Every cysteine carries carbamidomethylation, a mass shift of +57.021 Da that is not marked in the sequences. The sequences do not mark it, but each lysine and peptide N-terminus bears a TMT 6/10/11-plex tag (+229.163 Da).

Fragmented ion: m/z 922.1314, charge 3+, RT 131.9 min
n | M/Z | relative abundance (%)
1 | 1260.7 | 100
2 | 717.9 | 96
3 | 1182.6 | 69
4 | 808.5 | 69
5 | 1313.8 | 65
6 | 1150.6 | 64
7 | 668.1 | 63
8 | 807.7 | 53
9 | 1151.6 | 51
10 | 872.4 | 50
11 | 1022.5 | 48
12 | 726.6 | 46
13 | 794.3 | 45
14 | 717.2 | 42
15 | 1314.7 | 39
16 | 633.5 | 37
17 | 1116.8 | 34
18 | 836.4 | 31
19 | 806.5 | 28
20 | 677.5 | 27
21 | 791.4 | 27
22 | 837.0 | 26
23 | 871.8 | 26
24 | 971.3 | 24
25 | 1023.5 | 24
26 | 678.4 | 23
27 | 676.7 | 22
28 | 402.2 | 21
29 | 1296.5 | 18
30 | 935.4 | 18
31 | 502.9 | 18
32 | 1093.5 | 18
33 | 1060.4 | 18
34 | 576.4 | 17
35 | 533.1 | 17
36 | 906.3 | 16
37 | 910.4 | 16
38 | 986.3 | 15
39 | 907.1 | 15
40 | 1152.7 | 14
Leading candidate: DHLQAPIFNSVYGASECIMGVAR, probability 99%
Calculated mass: 2763.3675 Da
Explained intensity: 48%
Bond coverage: 12 of 22
Taxon: Paratrimastix pyriformis
Assignments: 1313.8 (y12), 1150.6 (y11), 807.7 (y15++ or y22+++), 872.4 (b14++), 1022.5 (y9), 726.6 (b11++), 794.3 (b5), 1314.7 (y12 13C), 633.5 (b9++), 1116.8 (b18++), 836.4 (b13++), 806.5 (y7), 1023.5 (y9 13C), 402.2 (y4), 935.4 (y8), 502.9 (b7++), 1093.5 (y10), 1060.4 (b17++), 533.1 (y5), 986.3 (y18++)

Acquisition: This one is from Paratrimastix pyriformis. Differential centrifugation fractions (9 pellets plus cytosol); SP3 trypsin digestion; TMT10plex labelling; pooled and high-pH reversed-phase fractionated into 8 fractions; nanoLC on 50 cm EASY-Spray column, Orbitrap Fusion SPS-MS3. Conditions of this sample: material: cells; tmt channels: differential centrifugation subcellular fractions (LOPIT). Protease for the digest: trypsin. Acquisition: CID on Orbitrap Fusion. Fragment m/z values are accurate only to about 0.5.